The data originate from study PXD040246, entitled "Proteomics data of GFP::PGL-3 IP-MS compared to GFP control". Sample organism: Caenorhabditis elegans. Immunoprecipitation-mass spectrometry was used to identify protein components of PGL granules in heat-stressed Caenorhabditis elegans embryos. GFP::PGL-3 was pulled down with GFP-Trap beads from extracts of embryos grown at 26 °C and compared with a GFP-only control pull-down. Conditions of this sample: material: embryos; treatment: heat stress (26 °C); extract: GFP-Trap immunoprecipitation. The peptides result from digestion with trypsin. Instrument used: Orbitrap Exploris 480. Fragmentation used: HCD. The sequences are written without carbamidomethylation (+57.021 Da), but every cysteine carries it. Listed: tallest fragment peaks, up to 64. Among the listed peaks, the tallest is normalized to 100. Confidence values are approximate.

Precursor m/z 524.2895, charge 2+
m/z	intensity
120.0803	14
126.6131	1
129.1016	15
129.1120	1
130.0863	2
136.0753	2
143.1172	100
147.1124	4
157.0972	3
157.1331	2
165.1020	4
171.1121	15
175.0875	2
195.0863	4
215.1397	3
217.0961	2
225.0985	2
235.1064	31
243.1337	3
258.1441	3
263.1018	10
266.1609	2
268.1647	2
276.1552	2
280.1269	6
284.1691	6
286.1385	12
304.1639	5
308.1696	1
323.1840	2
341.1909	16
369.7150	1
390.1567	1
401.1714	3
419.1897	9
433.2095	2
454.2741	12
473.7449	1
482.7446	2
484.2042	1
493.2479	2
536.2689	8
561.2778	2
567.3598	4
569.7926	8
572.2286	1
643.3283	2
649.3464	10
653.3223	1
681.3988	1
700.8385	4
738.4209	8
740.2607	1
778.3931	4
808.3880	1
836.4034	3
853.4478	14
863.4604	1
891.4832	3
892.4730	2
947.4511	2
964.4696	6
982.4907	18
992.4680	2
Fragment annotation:
y(1) 147.1124
y(2) 276.1552
y(4) 536.2689
y(5) 649.3464
y(6) 778.3931
y(7) 891.4832
b(2) 157.0972
y(1)-NH3 130.0863
y(2)-H2O 258.1441
a(2) 129.1016
Y immonium 136.0753
Proposed peptides:
1. GVLEIPYEK - good
Modifications: none
Monoisotopic mass: 1046.5648 Da
Precursor mass error: -0.3 ppm
Matched intensity: 13%
Protein's organism: Caenorhabditis elegans
Measured neutral mass: 1046.564 Da